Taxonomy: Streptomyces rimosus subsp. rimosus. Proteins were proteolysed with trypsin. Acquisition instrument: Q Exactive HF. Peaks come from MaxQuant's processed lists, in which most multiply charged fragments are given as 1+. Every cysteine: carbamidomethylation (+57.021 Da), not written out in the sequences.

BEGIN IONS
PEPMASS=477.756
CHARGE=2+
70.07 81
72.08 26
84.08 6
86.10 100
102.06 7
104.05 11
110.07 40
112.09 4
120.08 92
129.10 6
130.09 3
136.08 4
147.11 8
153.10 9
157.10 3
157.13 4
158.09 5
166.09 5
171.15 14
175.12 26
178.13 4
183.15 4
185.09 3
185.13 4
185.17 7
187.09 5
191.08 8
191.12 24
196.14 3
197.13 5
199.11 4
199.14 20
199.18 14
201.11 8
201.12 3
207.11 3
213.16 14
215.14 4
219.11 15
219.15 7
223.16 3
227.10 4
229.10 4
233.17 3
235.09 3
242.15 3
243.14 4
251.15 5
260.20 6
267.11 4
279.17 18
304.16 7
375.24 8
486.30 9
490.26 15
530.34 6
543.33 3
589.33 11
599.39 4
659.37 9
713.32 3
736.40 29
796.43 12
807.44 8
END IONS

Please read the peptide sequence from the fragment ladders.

Given a precursor m/z of 477.756 and a charge of 2+, the neutral mass equals 953.497 Da.

We read the y series from the C-terminus, starting from water plus a proton (19.018):
y1 175.12: +156.10 = R
y3 375.24: +200.12 = a gap, perhaps L/I + S, or T + V
y4 490.26: +115.02 = D
y5 589.33: +99.07 = V
y6 736.40: +147.07 = F
y7 807.44: +71.04 = A
Last y ion to whole peptide (MH+): 147.06 = F

So far the sequence reads FAFVD{200.12}R, with masses in place of the unread parts.

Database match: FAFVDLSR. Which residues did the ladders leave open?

200.12 Da is LS, whose residues add up to 200.116.
Whole peptide: calculated 953.497 Da, measured 953.497.

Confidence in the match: 0.99
Interpreted peaks:
175.12	y1
375.24	y3
490.26	y4
589.33	y5
736.40	y6
807.44	y7
219.11	b2
158.09	y1-NH3
191.12	a2
201.12	internal-LS
72.08	V immonium
86.10	L/I immonium
112.09	R-NH3 immonium
120.08	F immonium